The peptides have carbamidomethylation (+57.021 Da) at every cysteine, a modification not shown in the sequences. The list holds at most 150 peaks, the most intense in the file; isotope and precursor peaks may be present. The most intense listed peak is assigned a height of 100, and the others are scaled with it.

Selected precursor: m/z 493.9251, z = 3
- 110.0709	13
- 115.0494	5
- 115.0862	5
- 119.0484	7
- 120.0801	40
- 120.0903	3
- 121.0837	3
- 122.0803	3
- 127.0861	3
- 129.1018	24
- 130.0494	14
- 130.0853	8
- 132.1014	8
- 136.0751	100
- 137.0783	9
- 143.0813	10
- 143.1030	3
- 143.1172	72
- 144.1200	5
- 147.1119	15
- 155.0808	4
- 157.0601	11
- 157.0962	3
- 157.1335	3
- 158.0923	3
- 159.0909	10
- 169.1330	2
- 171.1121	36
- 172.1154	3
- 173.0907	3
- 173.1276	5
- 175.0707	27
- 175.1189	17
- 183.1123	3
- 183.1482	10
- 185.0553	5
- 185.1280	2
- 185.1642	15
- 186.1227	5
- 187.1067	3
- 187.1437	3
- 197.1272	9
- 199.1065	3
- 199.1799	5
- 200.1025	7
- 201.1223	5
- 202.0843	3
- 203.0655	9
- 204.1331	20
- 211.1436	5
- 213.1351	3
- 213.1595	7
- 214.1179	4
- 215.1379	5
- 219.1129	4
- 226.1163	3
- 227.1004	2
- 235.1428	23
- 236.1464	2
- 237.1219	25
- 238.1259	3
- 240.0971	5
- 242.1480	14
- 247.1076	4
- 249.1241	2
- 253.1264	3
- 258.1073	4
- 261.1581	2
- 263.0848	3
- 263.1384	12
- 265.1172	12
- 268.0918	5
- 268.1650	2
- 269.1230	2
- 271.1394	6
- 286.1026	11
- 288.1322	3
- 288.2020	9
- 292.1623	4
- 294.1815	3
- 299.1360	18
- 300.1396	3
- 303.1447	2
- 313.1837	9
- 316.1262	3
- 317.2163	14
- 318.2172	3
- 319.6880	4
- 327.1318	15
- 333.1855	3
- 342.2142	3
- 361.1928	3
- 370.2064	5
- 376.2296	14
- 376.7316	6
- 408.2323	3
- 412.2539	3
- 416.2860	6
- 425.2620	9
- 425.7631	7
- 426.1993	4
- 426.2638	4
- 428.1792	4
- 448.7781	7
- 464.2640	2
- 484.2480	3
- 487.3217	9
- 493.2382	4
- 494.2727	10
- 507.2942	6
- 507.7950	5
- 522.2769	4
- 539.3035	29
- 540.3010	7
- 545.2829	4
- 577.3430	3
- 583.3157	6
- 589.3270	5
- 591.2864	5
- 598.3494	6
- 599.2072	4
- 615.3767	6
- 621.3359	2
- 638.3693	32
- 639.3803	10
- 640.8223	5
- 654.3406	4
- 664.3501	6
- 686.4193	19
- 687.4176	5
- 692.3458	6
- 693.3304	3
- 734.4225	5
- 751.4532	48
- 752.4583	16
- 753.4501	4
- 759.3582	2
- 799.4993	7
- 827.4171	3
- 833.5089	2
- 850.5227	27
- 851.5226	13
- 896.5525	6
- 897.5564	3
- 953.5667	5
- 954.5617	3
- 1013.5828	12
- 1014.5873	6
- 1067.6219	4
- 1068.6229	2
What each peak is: 175.1189 (y1 +R) | 288.2020 (y2 +L) | 425.2620 (y3 +H) | 213.1351 (y3(2+)) | 539.3035 (y4 +N) | 638.3693 (y5 +V) | 319.6880 (y5(2+)) | 751.4532 (y6 +L) | 376.2296 (y6(2+)) | 850.5227 (y7 +V) | 1013.5828 (y8 +Y) | 507.2942 (y8(2+)) | 203.0655 (b2 +DS) | 158.0923 (y1-NH3) | 408.2323 (y3-NH3) | 522.2769 (y4-NH3) | 621.3359 (y5-NH3) | 734.4225 (y6-NH3) | 185.0553 (b2-H2O) | 286.1026 (b3-H2O) | 175.0707 (a2) | 426.1993 (int(YYV)) | 428.1792 (int(TYY)) | 110.0709 (H immonium) | 136.0751 (Y immonium) | 137.0783 (Y immonium M+1) | 376.7316 (y6(2+) M+1) | 426.2638 (y3 M+1) | 507.7950 (y8(2+) M+1) | 752.4583 (y6 M+1) | 851.5226 (y7 M+1) | 1014.5873 (y8 M+1)
Ranking:
1. DSTYYVLVNHLR	99%
Modifications: none; Calculated mass: 1478.7518 Da; Error: +1.1 ppm; Intensity explained: 35%; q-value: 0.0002; Residues whose order the peaks leave open: D1-S2, T3-Y4

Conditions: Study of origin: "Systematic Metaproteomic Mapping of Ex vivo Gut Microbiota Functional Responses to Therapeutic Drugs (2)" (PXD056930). Digested with trypsin. MS2 spectra: HCD, acquired on Orbitrap Exploris 480.